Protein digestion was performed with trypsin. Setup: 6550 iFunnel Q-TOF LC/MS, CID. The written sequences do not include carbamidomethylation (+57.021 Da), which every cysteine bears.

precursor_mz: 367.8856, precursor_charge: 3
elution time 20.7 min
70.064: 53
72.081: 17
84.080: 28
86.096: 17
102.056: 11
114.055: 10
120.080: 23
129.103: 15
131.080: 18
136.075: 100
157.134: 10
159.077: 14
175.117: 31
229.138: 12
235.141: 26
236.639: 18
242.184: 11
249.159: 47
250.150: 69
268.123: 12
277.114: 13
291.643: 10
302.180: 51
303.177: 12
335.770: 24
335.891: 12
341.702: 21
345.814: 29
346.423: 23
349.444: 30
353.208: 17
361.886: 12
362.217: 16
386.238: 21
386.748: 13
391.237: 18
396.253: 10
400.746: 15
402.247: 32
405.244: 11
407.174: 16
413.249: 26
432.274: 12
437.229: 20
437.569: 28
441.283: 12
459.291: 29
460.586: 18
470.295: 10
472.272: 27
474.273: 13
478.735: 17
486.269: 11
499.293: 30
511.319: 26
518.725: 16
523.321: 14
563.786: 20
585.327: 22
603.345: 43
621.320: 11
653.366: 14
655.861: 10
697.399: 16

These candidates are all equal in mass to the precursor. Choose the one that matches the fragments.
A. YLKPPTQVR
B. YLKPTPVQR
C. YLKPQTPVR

B (YLKPTPVQR). b and y ions with a match: 5 for A, 10 for B and 4 for C.

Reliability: confident
Assignments: 175.12: y1 +R, 303.18: y2 +Q, 402.25: y3 +V, 499.29: y4 +P, 250.15: y4++, 697.40: y6 +PT, 413.25: y7++ +K, 405.24: b3 +YLK, 603.35: b5 +PT, 302.18: b5++, 585.33: b5-H2O, 341.70: b6-H2O++, 391.24: b7-H2O++, 249.16: a2, 361.89: prec-H2O+++, 362.22: prec-NH3+++, 242.18: int LK, 70.06: imm(P), 72.08: imm(V), 84.08: imm(K-NH3), 86.10: imm(L/I), 136.08: imm(Y)